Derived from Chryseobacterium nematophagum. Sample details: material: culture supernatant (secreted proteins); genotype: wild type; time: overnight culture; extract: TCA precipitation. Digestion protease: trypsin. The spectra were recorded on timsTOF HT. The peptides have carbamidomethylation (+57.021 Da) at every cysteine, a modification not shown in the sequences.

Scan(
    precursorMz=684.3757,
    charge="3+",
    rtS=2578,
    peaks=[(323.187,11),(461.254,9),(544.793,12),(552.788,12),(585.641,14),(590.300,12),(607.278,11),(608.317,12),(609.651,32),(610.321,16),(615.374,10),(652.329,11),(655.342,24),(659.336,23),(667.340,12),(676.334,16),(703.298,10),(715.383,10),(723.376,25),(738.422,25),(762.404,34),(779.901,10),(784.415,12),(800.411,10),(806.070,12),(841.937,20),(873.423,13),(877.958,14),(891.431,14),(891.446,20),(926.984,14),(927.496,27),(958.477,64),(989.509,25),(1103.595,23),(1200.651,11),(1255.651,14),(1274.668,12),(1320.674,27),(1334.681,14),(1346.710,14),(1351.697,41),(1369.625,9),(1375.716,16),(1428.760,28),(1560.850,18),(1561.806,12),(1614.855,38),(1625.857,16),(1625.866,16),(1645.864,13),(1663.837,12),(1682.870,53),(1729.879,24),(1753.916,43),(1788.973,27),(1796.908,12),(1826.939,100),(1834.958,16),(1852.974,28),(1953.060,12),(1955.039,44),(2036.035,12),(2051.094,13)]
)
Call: VVVAGTFM(+15.99)HELIHAEILR, probability 90%
Chemical formula: C93H151N25O25S
Mass error: +0.9 ppm
Matched intensity: 23%
Neutral mass: 2050.105 Da
Order not shown by the fragments: T6-H9, E10-I12, H13-R18
Assignments:
738.422: y6
841.937: y14++
926.984: y16++
958.477: b9
1625.857: y13
1682.870: y14
1753.916: y15
1788.973: y16-CH4SO
1834.958: y16-H2O
1852.974: y16